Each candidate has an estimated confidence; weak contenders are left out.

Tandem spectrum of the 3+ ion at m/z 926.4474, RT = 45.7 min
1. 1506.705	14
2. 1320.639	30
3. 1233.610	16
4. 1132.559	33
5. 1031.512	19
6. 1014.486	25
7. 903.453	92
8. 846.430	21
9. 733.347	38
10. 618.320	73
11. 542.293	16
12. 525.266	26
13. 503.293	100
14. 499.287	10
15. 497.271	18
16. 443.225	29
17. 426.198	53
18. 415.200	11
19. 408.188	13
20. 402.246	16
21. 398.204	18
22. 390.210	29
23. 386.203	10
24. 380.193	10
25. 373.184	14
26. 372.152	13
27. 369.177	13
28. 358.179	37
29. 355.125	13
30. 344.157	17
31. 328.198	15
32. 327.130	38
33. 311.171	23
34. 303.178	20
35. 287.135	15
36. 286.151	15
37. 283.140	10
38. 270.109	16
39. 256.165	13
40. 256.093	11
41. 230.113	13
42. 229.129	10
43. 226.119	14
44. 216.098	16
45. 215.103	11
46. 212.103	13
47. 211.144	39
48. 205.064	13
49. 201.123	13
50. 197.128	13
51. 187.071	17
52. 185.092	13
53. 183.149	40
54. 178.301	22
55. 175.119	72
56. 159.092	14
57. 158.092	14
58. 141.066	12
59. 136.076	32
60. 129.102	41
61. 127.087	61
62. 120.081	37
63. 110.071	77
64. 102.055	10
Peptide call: VDK[Carbamyl]GVVPLM[Oxidation]GSEGESTTQGLDDLSQR (more likely than not, 80%); else VDK[Carbamyl]GVVP[Oxidation]LMGSEGESTTQGLDDLSQR (less likely, 5%)
Measured neutral mass: 2776.320 Da
Peak assignments (top candidate):
175.119 y1
303.178 y2
390.210 y3
503.293 y4
618.320 y5
733.347 y6
846.430 y7
903.453 y8
1031.512 y9
1132.559 y10
1233.610 y11
1320.639 y12
1506.705 y14
215.103 b2
386.203 b3
443.225 b4
542.293 b5
158.092 y1-NH3
286.151 y2-NH3
373.184 y3-NH3
1014.486 y9-NH3
369.177 b3-NH3
185.092 b3-NH3^2+
426.198 b4-NH3
525.266 b5-NH3
183.149 internal PL-CO
187.071 internal EG
197.128 internal VP
201.123 internal LS
205.064 internal M[Oxidation]G
211.144 internal PL
212.103 internal TQ-H2O
216.098 internal SQ
229.129 internal K[Carbamyl]G
230.113 internal TQ
256.165 internal GVV
287.135 internal DK[Carbamyl]
328.198 internal K[Carbamyl]GV
344.157 internal DK[Carbamyl]G
358.179 internal PLM[Oxidation]
415.200 internal PLM[Oxidation]G
102.055 immonium E

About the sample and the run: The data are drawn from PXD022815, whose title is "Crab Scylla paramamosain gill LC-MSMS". Species of origin: Scylla paramamosain. Proteins were proteolysed with trypsin. The instrument in this experiment was Orbitrap Fusion Lumos; ions were fragmented by HCD.